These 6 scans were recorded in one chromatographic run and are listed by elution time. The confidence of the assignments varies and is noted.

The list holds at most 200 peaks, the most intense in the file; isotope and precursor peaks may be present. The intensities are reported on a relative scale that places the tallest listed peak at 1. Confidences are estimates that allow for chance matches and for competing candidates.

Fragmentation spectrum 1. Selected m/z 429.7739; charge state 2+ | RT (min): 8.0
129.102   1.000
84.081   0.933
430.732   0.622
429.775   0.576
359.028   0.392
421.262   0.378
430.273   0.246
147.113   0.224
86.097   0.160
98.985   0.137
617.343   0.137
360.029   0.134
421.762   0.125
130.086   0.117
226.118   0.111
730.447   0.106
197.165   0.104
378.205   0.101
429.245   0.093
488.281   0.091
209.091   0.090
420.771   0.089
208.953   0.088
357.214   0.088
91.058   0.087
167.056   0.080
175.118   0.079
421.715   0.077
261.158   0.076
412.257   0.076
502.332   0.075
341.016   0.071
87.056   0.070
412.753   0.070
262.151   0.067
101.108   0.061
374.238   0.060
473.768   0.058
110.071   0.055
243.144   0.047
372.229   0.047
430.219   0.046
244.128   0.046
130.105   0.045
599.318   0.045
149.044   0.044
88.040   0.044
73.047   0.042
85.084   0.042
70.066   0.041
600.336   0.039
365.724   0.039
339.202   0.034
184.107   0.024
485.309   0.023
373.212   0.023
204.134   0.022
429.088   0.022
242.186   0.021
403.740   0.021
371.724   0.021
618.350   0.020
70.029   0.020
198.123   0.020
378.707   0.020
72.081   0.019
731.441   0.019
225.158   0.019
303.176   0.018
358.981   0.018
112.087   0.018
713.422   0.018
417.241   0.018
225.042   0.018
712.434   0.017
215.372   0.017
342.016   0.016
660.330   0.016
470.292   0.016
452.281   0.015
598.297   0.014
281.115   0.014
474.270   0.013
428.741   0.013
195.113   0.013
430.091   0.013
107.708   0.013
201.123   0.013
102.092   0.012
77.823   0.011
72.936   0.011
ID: KLDKLNK
Probability: 99%
Formula: C38H71N11O11; From protein: Microtubule-actin cross-linking factor 1 (A0A7M7Q4I4); Neutral mass: 857.533 Da
What each peak is:
| m/z | ion |
|---|---|
| 129.10 | y_1-H2O |
| 84.08 | immonium K-NH3 |
| 429.78 | p^2 |
| 421.26 | p-NH3^2 |
| 430.27 | p^2 iso1 |
| 147.11 | y_1 |
| 86.10 | immonium L/I |
| 421.76 | p-NH3^2 iso1 |
| 130.09 | y_1-NH3 |
| 730.45 | y_6 |
| 420.77 | p-H2O^2 |
| 357.21 | b_3 |
| 261.16 | y_2 |
| 502.33 | y_4 |
| 87.06 | immonium N |
| 101.11 | a_1 |
| 374.24 | y_3 |
| 243.14 | y_2-H2O |
| 244.13 | y_2-NH3 |
| 130.11 | y_1-H2O iso1 |
| 88.04 | immonium D |
| 85.08 | immonium K-NH3 iso1 |
| 600.34 | y_5-NH3 |
| 365.72 | y_6^2 |
| 339.20 | b_3-H2O |
| 485.31 | b_4 |
| 242.19 | b_2 |
| 225.16 | b_2-NH3 |
| 713.42 | y_6-NH3 |
| 712.43 | b_6 |

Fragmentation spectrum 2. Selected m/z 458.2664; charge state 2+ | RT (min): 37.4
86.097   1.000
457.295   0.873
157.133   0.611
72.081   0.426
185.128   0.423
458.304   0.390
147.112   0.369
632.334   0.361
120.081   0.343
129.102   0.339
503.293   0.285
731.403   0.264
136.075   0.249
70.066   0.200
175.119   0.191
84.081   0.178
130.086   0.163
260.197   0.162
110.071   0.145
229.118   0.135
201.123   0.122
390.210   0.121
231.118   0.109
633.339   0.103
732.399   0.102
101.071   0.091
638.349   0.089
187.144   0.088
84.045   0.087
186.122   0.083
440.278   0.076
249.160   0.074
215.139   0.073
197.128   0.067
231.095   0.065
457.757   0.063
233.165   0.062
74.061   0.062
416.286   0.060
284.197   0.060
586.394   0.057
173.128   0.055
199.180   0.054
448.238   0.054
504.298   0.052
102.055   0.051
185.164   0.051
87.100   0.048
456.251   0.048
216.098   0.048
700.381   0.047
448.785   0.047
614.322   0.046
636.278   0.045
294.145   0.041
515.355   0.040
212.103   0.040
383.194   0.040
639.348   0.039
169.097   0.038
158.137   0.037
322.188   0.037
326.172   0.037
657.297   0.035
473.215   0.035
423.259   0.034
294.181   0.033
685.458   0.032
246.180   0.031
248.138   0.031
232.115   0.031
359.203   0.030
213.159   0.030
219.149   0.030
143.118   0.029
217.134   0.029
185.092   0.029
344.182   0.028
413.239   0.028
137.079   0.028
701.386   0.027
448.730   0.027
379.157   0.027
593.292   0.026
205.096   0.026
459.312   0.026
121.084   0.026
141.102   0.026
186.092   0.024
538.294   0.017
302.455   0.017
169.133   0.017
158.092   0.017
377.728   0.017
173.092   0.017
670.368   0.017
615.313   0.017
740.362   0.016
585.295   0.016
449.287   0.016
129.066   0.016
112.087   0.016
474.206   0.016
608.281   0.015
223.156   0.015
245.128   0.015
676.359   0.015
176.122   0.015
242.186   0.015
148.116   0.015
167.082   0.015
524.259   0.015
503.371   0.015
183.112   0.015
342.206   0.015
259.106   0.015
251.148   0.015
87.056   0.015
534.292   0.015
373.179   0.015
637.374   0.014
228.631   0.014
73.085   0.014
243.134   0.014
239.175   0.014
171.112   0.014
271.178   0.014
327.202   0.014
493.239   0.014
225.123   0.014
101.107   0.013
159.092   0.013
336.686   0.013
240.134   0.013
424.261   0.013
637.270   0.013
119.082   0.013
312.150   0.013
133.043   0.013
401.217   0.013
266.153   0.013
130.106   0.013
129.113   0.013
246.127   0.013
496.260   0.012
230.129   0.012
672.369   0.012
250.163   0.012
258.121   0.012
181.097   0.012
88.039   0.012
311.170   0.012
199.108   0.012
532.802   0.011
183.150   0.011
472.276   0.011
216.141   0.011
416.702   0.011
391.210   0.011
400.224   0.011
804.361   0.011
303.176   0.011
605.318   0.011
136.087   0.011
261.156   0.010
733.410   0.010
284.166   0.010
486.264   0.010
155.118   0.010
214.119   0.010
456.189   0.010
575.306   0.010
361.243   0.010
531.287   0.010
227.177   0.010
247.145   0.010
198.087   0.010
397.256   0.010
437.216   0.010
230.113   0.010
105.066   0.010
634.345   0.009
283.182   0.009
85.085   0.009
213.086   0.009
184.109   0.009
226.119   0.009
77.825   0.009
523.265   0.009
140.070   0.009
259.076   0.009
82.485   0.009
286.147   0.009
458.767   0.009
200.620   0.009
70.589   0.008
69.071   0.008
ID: ALVELSQR
Probability: 85%
Close rivals: IAVELTNR 10%
Formula: C39H70N12O13; From protein: Retinoid-inducible serine carboxypeptidase (A0A7M7Q0L0); Neutral mass: 914.518 Da
What each peak is (first sequence):
| m/z | ion |
|---|---|
| 86.10 | immonium L/I |
| 157.13 | a_2 |
| 72.08 | immonium V |
| 185.13 | b_2 |
| 632.33 | y_5 |
| 503.29 | y_4 |
| 731.40 | y_6 |
| 175.12 | y_1 |
| 229.12 | int VE |
| 201.12 | int LS |
| 390.21 | y_3 |
| 633.34 | y_5 iso1 |
| 101.07 | immonium Q |
| 84.05 | immonium E-H2O |
| 215.14 | int EL-CO |
| 284.20 | b_3 |
| 173.13 | int LS-CO |
| 504.30 | y_4 iso1 |
| 102.06 | immonium E |
| 185.16 | int LV-CO |
| 87.10 | immonium L/I iso1 |
| 216.10 | int SQ |
| 614.32 | y_5-H2O |
| 158.14 | a_2 iso1 |
| 213.16 | int LV |
| 413.24 | b_4 |
| 158.09 | y_1-NH3 |
| 615.31 | y_5-NH3 |
| 112.09 | immonium R-NH3 |
| 176.12 | y_1 iso1 |
| 183.11 | int LS-H2O |
| 373.18 | y_3-NH3 |
| 73.09 | immonium V iso1 |
| 243.13 | int EL |
| 225.12 | int EL-H2O |
| 129.11 | immonium R |
| 216.14 | int EL-CO iso1 |
| 391.21 | y_3 iso1 |
| 303.18 | y_2 |
| 486.26 | y_4-NH3 |
| 198.09 | int SQ-H2O |
| 634.35 | y_5 iso2 |
| 286.15 | y_2-NH3 |

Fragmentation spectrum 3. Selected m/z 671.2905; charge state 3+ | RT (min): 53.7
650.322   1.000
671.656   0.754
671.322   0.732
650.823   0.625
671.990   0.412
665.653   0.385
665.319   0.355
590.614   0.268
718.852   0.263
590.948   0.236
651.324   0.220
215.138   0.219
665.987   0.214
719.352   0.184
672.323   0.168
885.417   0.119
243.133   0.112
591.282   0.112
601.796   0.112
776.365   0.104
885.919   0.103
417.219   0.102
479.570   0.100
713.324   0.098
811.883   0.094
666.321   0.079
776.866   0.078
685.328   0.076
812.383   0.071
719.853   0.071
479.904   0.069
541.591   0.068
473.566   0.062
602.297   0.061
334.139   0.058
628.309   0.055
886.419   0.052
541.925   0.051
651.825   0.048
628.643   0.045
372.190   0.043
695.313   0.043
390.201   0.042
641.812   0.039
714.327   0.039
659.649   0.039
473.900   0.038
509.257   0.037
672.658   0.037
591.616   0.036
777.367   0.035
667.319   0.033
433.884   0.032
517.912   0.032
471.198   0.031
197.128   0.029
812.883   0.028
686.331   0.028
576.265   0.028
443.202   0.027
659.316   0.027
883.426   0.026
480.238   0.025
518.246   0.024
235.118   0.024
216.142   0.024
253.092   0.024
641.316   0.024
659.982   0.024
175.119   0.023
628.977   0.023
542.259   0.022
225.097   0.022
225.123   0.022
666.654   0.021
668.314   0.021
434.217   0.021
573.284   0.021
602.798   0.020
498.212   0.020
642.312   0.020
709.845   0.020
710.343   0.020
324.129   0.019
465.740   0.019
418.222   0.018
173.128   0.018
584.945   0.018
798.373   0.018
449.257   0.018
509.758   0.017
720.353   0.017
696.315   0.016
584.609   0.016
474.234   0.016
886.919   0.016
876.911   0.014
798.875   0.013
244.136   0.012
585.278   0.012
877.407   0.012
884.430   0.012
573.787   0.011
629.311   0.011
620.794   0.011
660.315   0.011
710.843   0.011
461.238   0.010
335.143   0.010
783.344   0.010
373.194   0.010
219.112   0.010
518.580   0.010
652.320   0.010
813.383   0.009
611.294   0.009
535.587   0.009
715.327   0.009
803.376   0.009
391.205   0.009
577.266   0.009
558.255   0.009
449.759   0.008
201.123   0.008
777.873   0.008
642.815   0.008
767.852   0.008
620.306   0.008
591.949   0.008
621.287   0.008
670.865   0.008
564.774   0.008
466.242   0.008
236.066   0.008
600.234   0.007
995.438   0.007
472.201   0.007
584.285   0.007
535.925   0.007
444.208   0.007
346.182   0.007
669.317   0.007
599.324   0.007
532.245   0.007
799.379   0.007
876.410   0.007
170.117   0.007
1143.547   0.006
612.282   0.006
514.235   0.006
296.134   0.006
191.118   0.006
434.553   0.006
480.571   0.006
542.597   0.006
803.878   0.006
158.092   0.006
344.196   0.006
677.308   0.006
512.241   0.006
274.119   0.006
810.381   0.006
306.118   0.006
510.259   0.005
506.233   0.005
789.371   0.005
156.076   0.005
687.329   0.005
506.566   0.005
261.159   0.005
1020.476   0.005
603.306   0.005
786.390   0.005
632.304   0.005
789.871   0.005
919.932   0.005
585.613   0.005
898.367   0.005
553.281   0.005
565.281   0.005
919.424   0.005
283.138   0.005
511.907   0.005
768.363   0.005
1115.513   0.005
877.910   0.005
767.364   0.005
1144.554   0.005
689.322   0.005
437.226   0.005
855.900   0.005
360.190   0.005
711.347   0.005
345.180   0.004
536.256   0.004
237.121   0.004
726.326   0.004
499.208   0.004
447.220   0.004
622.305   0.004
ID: SLDSTNLNDGPDGDIYC[+57.0215]R
Probability: 60%
Neutral mass: 2010.850 Da
What each peak is:
| m/z | ion |
|---|---|
| 175.12 | y_1 |
| 498.21 | y_3 |
| 173.13 | a_2 |
| 783.34 | y_6 |
| 611.29 | y_4 |
| 201.12 | b_2 |
| 995.44 | y_8 |
| 158.09 | y_1-NH3 |
| 898.37 | y_7 |
| 726.33 | y_5 |

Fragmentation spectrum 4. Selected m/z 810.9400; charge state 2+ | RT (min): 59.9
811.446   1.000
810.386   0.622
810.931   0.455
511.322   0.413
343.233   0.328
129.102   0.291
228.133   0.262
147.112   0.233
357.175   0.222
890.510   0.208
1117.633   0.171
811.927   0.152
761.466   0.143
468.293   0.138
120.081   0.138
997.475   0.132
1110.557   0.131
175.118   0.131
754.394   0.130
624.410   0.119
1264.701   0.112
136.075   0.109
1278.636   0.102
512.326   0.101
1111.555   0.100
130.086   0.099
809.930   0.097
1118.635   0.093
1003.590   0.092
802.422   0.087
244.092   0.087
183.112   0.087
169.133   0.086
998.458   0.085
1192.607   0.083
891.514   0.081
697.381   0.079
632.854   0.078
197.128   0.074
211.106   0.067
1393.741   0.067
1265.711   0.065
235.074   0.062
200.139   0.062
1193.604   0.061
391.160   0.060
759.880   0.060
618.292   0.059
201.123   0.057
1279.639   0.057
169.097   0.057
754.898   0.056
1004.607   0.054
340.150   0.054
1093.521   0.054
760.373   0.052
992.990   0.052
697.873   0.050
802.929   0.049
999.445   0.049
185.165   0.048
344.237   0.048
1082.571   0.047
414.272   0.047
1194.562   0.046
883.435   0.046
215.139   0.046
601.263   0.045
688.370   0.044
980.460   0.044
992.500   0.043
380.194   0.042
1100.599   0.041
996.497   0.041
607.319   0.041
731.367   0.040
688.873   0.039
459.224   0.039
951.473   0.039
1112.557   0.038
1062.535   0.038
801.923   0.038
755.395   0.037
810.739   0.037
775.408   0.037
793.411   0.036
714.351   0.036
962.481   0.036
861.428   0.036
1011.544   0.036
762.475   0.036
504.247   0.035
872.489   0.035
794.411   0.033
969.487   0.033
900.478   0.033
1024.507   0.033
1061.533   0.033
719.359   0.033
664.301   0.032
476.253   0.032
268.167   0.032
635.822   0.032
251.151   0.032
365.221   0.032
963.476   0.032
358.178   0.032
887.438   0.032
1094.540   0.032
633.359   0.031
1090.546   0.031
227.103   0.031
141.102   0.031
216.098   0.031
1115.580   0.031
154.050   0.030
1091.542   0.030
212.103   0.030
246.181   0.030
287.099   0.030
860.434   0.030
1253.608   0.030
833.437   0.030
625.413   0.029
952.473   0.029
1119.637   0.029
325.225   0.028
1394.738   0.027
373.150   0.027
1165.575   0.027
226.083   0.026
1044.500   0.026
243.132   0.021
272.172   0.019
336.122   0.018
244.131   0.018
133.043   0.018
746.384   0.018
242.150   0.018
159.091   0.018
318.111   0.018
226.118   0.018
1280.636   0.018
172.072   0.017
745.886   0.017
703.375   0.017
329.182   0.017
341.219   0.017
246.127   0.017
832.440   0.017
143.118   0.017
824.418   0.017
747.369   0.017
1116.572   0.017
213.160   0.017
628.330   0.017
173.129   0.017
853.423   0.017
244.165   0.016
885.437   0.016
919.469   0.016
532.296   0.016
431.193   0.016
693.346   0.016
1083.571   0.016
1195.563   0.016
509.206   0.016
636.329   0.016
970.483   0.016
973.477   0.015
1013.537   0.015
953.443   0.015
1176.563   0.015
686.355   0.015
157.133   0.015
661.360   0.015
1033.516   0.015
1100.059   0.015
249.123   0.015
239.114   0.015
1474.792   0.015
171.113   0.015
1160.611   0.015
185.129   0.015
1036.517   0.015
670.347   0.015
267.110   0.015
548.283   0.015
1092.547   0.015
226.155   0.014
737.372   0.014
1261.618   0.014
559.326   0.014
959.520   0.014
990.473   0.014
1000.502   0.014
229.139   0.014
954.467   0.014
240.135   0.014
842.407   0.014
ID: LNEFNIEHLPAPVK
Probability: 99%
Formula: C75H117N19O21; Neutral mass: 1619.865 Da
What each peak is:
| m/z | ion |
|---|---|
| 511.32 | y_5 |
| 343.23 | y_3 |
| 129.10 | y_1-H2O |
| 228.13 | b_2 |
| 147.11 | y_1 |
| 357.18 | b_3 |
| 890.51 | y_8 |
| 1117.63 | y_10 |
| 761.47 | y_7 |
| 120.08 | immonium F |
| 997.48 | b_8 |
| 1110.56 | b_9 |
| 754.39 | y_13^2 |
| 624.41 | y_6 |
| 1264.70 | y_11 |
| 1278.64 | b_11 |
| 512.33 | y_5 iso1 |
| 1111.56 | b_9 iso1 |
| 130.09 | y_1-NH3 |
| 1118.64 | y_10 iso1 |
| 1003.59 | y_9 |
| 802.42 | p-NH3^2 |
| 244.09 | int NE |
| 169.13 | int PV-CO |
| 891.51 | y_8 iso1 |
| 697.38 | y_12^2 |
| 632.85 | y_11^2 |
| 197.13 | int PV |
| 211.11 | b_2-NH3 |
| 1393.74 | y_12 |
| 1265.71 | y_11 iso1 |
| 200.14 | a_2 |
| 391.16 | int NEF |
| 618.29 | b_5 |
| 1279.64 | b_11 iso1 |
| 169.10 | int PA |
| 754.90 | y_13^2 iso1 |
| 340.15 | b_3-NH3 |
| 1093.52 | b_9-NH3 |
| 802.93 | p-NH3^2 iso1 |
| 344.24 | y_3 iso1 |
| 414.27 | y_4 |
| 215.14 | int IE-CO |
| 601.26 | b_5-NH3 |
| 688.37 | y_12-H2O^2 |
| 380.19 | int IEH |
| 1100.60 | y_10-NH3 |
| 731.37 | b_6 |
| 688.87 | y_12-H2O^2 iso1 |
| 1112.56 | b_9 iso2 |
| 801.92 | p-H2O^2 |
| 755.40 | y_13^2 iso2 |
| 714.35 | b_6-NH3 |
| 762.48 | y_7 iso1 |
| 504.25 | b_4 |
| 872.49 | y_8-H2O |
| 268.17 | int APV |
| 251.15 | int HL |
| 358.18 | b_3 iso1 |
| 633.36 | y_11^2 iso1 |
| 141.10 | int PA-CO |
| 216.10 | int NE-CO |
| 246.18 | y_2 |
| 625.41 | y_6 iso1 |
| 1119.64 | y_10 iso2 |
| 325.23 | y_3-H2O |
| 1394.74 | y_12 iso1 |
| 373.15 | int NEF-H2O |
| 226.08 | int NE-H2O |
| 243.13 | int IE |
| 746.38 | y_13-NH3^2 iso1 |
| 1280.64 | b_11 iso2 |
| 745.89 | y_13-NH3^2 |
| 703.38 | a_6 |
| 329.18 | a_3 |
| 239.11 | int EH-CO |
| 267.11 | int EH |
| 1261.62 | b_11-NH3 |
| 559.33 | y_10^2 |
| 229.14 | b_2 iso1 |
| 842.41 | b_7-H2O |

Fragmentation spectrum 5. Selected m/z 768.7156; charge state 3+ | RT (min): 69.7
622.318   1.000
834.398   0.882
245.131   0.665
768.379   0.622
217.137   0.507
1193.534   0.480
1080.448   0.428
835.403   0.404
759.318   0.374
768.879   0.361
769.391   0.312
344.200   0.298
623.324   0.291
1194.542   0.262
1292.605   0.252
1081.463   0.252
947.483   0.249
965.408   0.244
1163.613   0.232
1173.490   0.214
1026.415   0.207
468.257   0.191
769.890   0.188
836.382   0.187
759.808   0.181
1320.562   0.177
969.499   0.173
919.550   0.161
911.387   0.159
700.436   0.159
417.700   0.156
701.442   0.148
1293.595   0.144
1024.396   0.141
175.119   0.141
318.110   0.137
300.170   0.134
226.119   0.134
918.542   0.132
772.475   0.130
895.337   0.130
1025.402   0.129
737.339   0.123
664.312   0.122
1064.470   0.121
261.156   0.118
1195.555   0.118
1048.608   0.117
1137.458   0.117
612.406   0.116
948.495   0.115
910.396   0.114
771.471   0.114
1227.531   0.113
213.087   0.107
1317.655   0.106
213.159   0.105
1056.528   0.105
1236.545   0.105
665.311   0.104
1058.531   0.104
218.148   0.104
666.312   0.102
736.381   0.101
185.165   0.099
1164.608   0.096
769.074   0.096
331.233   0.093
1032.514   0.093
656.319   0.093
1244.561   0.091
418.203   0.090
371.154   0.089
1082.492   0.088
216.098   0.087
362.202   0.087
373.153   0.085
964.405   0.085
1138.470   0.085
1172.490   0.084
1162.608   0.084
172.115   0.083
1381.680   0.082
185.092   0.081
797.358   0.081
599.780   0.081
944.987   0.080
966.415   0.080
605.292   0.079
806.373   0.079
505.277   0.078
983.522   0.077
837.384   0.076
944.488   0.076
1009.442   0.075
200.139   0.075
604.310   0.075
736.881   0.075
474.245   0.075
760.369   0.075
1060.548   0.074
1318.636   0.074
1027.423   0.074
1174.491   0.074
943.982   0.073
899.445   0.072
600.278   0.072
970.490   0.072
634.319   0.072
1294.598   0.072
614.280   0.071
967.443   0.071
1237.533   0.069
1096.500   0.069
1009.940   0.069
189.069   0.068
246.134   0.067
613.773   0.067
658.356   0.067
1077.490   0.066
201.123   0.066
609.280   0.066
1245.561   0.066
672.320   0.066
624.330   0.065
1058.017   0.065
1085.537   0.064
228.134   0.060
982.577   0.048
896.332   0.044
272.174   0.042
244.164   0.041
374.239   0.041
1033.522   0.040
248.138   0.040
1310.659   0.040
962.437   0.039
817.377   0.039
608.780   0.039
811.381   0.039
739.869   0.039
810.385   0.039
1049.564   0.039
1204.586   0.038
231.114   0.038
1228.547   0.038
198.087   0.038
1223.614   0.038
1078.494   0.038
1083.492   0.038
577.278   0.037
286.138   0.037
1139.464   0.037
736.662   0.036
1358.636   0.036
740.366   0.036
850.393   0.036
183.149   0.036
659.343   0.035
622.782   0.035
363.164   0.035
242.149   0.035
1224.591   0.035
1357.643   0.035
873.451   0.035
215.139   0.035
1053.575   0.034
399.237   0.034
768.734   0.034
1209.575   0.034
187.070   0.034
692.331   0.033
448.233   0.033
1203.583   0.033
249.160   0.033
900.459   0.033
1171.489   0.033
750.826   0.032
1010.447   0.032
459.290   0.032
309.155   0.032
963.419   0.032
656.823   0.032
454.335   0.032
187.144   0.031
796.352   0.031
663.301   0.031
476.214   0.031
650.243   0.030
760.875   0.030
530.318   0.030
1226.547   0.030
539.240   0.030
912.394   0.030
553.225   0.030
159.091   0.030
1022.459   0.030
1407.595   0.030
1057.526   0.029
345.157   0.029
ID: QFYNDKADVYILPDPYNTK
Probability: 90%
Formula: C107H154N24O33; From protein: guanylate cyclase (A0A7M7G4L7); Neutral mass: 2303.125 Da
What each peak is:
| m/z | ion |
|---|---|
| 622.32 | y_5 |
| 834.40 | y_7 |
| 835.40 | y_7 iso1 |
| 623.32 | y_5 iso1 |
| 947.48 | y_8 |
| 965.41 | b_8-NH3 |
| 417.70 | y_7^2 |
| 737.34 | y_6 |
| 1064.47 | b_9-NH3 |
| 1227.53 | b_10-NH3 |
| 1244.56 | b_10 |
| 418.20 | y_7^2 iso1 |
| 362.20 | y_3 |
| 964.41 | b_8-H2O |
| 966.42 | b_8-NH3 iso1 |
| 605.29 | y_5-NH3 |
| 604.31 | y_5-H2O |
| 474.25 | y_8^2 |
| 1060.55 | y_9 |
| 614.28 | b_10-H2O^2 iso1 |
| 613.77 | b_10-H2O^2 |
| 1245.56 | b_10 iso1 |
| 624.33 | y_5 iso2 |
| 248.14 | a_2 |
| 817.38 | y_7-NH3 |
| 1223.61 | y_10 |
| 286.14 | int ADV |
| 1358.64 | b_11 iso1 |
| 622.78 | b_10^2 |
| 1357.64 | b_11 |
| 796.35 | b_6 |
| 476.21 | int PYNT |
| 1226.55 | b_10-H2O |
Likely also present: GPAM[+15.9949]DEFAGALQLAK/2 at m/z 767.88, with y_2 218.15, b_3 226.12, y_3 331.23, b_4 373.15, y_4 459.29, y_7 700.44, y_8 771.47, y_9 918.54, y_11 1162.61

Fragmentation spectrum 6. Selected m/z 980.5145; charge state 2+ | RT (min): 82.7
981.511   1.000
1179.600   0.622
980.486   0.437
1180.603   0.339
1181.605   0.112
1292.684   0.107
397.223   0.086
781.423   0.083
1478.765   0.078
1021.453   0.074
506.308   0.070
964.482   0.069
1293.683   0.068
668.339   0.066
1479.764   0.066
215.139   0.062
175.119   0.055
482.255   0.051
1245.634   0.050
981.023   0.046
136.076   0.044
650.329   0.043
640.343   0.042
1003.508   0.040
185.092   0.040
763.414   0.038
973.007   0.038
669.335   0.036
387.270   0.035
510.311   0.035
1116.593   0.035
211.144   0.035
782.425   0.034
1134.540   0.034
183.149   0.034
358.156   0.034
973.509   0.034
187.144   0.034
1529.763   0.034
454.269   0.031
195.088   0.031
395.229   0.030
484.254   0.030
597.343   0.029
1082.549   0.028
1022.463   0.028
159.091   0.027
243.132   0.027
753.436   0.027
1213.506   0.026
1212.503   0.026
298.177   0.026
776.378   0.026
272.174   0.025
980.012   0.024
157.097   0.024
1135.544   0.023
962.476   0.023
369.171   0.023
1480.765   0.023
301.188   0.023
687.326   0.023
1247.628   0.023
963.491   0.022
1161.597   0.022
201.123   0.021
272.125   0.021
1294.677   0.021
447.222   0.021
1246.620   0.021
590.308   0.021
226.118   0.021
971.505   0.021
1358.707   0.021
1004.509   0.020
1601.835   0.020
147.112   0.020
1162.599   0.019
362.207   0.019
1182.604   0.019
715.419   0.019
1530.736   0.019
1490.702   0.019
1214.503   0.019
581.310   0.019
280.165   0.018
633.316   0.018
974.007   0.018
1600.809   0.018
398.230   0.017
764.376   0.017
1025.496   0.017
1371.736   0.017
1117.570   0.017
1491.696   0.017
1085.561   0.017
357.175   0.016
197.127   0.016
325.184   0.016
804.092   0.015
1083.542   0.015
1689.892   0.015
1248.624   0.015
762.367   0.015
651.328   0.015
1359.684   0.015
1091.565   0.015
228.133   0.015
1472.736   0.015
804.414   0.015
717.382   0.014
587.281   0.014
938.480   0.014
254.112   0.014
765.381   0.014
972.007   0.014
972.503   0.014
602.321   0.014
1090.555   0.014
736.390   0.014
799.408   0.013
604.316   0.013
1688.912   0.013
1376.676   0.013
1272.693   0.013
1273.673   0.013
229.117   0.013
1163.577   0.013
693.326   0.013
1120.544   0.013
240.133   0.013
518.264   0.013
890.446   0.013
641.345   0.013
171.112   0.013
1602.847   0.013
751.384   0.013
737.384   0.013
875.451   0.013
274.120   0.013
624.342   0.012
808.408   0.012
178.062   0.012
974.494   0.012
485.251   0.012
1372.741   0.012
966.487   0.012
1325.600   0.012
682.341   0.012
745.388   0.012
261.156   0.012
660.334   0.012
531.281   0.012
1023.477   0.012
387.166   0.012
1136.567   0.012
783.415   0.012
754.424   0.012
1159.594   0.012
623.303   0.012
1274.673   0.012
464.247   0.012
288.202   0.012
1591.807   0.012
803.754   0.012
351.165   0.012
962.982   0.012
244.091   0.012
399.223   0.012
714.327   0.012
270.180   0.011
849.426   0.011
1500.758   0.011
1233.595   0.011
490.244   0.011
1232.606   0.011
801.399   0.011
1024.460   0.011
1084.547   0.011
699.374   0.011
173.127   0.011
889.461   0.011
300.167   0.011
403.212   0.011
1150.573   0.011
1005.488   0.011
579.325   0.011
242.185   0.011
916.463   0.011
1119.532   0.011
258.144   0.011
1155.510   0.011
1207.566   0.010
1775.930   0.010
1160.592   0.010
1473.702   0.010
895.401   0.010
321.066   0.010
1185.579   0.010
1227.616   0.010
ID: SPSPIWIPGSTTYADVLR
Probability: 99%
Formula: C90H138N22O27; Neutral mass: 1959.014 Da
What each peak is:
| m/z | ion |
|---|---|
| 1179.60 | y_11 |
| 1180.60 | y_11 iso1 |
| 1181.61 | y_11 iso2 |
| 1292.68 | y_12 |
| 397.22 | int PIW |
| 781.42 | b_7 |
| 1478.77 | y_13 |
| 1293.68 | y_12 iso1 |
| 668.34 | b_6 |
| 1479.76 | y_13 iso1 |
| 175.12 | y_1 |
| 482.26 | b_5 |
| 136.08 | immonium Y |
| 650.33 | b_6-H2O |
| 640.34 | a_6 |
| 185.09 | b_2 |
| 763.41 | b_7-H2O |
| 387.27 | y_3 |
| 510.31 | int PIWI |
| 211.14 | int PI |
| 782.43 | b_7 iso1 |
| 183.15 | int PI-CO |
| 454.27 | a_5 |
| 395.23 | int PSPI |
| 484.25 | int SPIW |
| 1082.55 | y_10 |
| 159.09 | immonium W |
| 298.18 | int SPI |
| 157.10 | a_2 |
| 369.17 | b_4 |
| 1480.77 | y_13 iso2 |
| 1161.60 | y_11-H2O |
| 272.13 | b_3 |
| 1294.68 | y_12 iso2 |
| 590.31 | y_11^2 |
| 971.51 | p-H2O^2 |
| 1162.60 | y_11-H2O iso1 |
| 1182.60 | y_11 iso3 |
| 581.31 | int PSPIW |
| 280.17 | int SPI-H2O |
| 398.23 | int PIW iso1 |
| 651.33 | b_6-H2O iso1 |
| 938.48 | y_8 |
| 254.11 | b_3-H2O |
| 972.01 | p-H2O^2 iso1 |
| 972.50 | p-H2O^2 iso2 |
| 736.39 | y_6 |
| 1688.91 | y_15 |
| 641.35 | a_6 iso1 |
| 464.25 | b_5-H2O |
| 288.20 | y_2 |
| 351.17 | b_4-H2O |
| 399.22 | int ADVL |
| 1775.93 | y_16 |

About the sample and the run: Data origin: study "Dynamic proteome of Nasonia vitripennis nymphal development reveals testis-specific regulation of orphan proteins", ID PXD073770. Species: Nasonia vitripennis. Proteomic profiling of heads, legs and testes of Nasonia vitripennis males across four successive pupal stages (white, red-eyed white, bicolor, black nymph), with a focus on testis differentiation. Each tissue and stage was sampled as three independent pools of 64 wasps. Proteolysis was carried out with trypsin. Run on Q Exactive HF.